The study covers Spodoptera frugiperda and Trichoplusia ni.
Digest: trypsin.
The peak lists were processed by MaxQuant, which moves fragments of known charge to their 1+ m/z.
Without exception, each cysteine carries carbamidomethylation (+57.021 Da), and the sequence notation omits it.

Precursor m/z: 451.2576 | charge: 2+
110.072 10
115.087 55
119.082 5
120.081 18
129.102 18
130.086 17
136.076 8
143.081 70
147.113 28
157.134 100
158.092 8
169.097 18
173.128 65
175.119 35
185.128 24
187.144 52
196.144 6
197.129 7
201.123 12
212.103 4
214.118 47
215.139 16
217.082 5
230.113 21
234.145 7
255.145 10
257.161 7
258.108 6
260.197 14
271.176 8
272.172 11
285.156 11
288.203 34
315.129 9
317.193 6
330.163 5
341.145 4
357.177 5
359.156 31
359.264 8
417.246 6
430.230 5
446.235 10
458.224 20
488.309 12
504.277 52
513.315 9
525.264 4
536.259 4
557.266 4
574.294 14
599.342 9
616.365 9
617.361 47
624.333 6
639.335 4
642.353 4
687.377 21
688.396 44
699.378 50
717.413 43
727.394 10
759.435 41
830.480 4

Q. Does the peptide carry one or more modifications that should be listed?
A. The answer is no.

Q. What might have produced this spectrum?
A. AAAAISELR
Est. probability: 99%

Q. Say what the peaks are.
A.
m/z 115.087: a2
m/z 143.081: b2
m/z 158.092: y1-17
m/z 175.119: y1
m/z 214.118: b3
m/z 257.161: a4
m/z 271.176: y2-17
m/z 285.156: b4
m/z 288.203: y2
m/z 330.163: internal-ISE
m/z 417.246: y3
m/z 504.277: y4
m/z 617.361: y5
m/z 688.396: y6
m/z 727.394: b8
m/z 759.435: y7
m/z 830.480: y8

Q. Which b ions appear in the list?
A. b2, b3, b4 and b8.

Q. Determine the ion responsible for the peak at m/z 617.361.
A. m/z 617.361 is assigned as y5, that is, the last 5 residues (ISELR), charge 1+.

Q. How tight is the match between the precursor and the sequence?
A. The expected m/z is 451.2587, making the error -2.5 ppm.